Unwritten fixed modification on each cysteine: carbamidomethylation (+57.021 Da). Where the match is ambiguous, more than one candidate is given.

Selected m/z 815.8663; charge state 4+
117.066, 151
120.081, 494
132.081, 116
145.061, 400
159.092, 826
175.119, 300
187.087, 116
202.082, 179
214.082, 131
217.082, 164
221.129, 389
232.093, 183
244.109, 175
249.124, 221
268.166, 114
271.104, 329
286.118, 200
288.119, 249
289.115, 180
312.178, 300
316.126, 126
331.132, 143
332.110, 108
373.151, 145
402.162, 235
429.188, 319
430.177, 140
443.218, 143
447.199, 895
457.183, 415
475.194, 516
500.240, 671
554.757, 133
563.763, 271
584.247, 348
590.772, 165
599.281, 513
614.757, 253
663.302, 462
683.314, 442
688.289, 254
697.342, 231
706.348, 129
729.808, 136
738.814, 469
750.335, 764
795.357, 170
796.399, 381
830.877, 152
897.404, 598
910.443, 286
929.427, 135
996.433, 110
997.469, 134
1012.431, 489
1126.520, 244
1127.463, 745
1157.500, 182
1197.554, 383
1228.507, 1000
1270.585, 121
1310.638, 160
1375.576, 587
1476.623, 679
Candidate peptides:
1) SGSGWPSFHDVINSEAITFTDDFSYGMHR 0.99
Modifications: none | Backbone bonds with an ion: 20 of 28 | Species: Homo sapiens | Residues the ladder does not order: S1-G2, P6-V11, N13-E15
Assigned peaks:
117.066, 151 = a2
120.081, 494 = Imm-F
132.081, 116 = ?
145.061, 400 = b2
159.092, 826 = Imm-W
175.119, 300 = y1
187.087, 116 = ?
202.082, 179 = internal-NS
214.082, 131 = b3-H2O
217.082, 164 = internal-SE
221.129, 389 = internal-TF-CO
232.093, 183 = b3
244.109, 175 = internal-GW
249.124, 221 = internal-TF
268.166, 114 = ?
271.104, 329 = b4-H2O
286.118, 200 = ?
288.119, 249 = internal-SEA
289.115, 180 = b4
312.178, 300 = y2
316.126, 126 = ?
331.132, 143 = ?
332.110, 108 = internal-TDD
373.151, 145 = ?
402.162, 235 = internal-NSEA
429.188, 319 = ?
430.177, 140 = ?
443.218, 143 = y3
447.199, 895 = a5
457.183, 415 = b5-H2O
475.194, 516 = b5
500.240, 671 = y4
554.757, 133 = ?
563.763, 271 = ?
584.247, 348 = internal-PSFHD
590.772, 165 = ?
599.281, 513 = ?
614.757, 253 = y10 2+
663.302, 462 = y5
683.314, 442 = internal-PSFHDV
688.289, 254 = y11 2+
697.342, 231 = ?
706.348, 129 = ?
729.808, 136 = y12-H2O 2+
738.814, 469 = y12 2+
750.335, 764 = y6
795.357, 170 = y13 2+
796.399, 381 = ?
830.877, 152 = y14 2+
897.404, 598 = y7
910.443, 286 = ?
929.427, 135 = y24 3+
996.433, 110 = ?
997.469, 134 = ?
1012.431, 489 = y8
1126.520, 244 = ?
1127.463, 745 = y9
1157.500, 182 = b11
1197.554, 383 = ?
1228.507, 1000 = y10
1270.585, 121 = b12
1310.638, 160 = ?
1375.576, 587 = y11
1476.623, 679 = y12

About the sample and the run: Organism(s): Homo sapiens. Fragmentation method: HCD.